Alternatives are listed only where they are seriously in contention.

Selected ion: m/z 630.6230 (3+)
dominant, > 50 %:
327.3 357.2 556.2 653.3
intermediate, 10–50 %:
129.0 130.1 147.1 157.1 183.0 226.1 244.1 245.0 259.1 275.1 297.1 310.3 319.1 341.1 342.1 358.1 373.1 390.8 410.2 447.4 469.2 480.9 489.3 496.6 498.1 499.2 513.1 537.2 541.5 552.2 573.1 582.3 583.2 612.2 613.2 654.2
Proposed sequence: KPDQT[Phospho]LDEDDPGAAPLK
How sure: very strong
Not ruled out: -
PTMs: phosphorylation on T5
Elemental formula: C77H125N20O33P
Theoretical neutral mass: 1888.8456 Da
Mass error: +0.9 ppm
Intensity explained: 48%
From protein: Basigin (Bsg, P18572)
Species: Mus musculus
Neutral mass: 1888.847 Da
Annotated peaks: y1+ (147.1), y3+ (357.2), y5+ (499.2), y6+ (556.2), y7+ (653.3), y7++ (327.3), b2+ (226.1), b3+ (341.1), b4+ (469.2), y1-H2O+ (129.0), y4-H2O+ (410.2), b5-H3PO4+ (552.2), b7-H3PO4++ (390.8), y3+ M+1 (358.1), y7+ M+1 (654.2)

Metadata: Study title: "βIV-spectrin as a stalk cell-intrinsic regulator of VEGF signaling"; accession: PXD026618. In terms of species, the sample is from Mus musculus. Sample details: material: endothelial cells; extract: phosphopeptide enrichment, Fe-NTA. Instrument = Orbitrap Fusion Lumos. MS2 resolution: low (0.5 m/z tolerance).